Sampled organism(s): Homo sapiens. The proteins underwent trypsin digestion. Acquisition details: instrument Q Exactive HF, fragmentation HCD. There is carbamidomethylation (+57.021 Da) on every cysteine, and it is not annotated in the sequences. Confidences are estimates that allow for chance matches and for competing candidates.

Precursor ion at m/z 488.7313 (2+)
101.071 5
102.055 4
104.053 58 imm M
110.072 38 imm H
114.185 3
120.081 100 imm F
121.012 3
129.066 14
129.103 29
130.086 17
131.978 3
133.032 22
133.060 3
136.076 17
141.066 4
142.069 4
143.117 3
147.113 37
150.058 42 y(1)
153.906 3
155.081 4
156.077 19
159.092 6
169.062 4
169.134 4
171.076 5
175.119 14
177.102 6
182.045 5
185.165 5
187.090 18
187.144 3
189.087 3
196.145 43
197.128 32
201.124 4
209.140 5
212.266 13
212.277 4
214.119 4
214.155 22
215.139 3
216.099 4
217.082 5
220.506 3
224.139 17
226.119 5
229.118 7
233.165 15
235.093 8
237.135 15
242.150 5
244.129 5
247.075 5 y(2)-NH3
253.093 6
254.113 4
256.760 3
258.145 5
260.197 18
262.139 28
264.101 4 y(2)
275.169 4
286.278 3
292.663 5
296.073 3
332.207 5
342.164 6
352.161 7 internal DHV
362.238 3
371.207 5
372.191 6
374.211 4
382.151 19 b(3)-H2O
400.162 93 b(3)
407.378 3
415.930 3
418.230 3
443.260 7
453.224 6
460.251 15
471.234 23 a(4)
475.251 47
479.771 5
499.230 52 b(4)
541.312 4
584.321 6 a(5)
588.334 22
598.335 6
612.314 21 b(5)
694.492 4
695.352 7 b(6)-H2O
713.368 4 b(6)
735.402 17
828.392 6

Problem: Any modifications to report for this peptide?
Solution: Negative.

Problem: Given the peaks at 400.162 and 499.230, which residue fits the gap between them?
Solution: Observed difference: 99.068. Matching residue: valine (V). Residue mass: 99.068.

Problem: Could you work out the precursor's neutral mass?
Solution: Neutral mass: 975.448 Da; formula: (m/z − 1.00728) × 2.

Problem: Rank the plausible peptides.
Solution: FDHVITNM
Conf.: strong, 95%
Close rivals: -